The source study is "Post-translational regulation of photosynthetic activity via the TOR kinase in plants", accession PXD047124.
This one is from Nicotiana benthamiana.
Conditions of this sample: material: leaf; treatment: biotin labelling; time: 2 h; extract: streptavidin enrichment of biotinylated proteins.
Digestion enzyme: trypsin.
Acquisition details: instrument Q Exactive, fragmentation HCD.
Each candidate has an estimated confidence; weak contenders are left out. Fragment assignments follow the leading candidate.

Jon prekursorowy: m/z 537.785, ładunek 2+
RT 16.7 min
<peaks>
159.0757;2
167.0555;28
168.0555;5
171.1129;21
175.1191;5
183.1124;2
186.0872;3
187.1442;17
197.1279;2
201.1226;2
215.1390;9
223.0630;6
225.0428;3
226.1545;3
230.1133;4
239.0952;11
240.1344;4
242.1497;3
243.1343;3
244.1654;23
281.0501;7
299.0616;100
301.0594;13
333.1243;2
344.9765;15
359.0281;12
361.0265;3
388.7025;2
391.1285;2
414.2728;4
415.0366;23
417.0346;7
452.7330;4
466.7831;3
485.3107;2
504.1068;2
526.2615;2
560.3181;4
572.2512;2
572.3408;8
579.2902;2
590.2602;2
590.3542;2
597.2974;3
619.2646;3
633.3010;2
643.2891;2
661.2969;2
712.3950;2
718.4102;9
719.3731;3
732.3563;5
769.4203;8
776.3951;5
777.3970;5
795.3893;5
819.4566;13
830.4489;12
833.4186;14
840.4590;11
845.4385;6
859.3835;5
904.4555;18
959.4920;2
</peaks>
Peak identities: 244.1654: y2 | 414.2728: y4 | 485.3107: y5 | 572.3408: y6 | 719.3731: y7 | 776.3951: y8 | 388.7025: y8 2+ | 833.4186: y9 | 904.4555: y10 | 452.7330: y10 2+ | 171.1129: b2 | 242.1497: b3 | 590.2602: b7 | 661.2969: b8 | 226.1545: y2-H2O | 712.3950: y8-CH4SO | 769.4203: y9-CH4SO | 840.4590: y10-CH4SO | 526.2615: b7-CH4SO | 572.2512: b7-H2O | 597.2974: b8-CH4SO | 643.2891: b8-H2O | 633.3010: a8 | 186.0872: internal-AGG | 333.1243: internal-AGGM(+15.99)
Best match: GIAGGM(+15.99)SAGLPK
Estimated confidence: 99%
Calculated mass: 1073.5539 Da | Explained intensity: 30%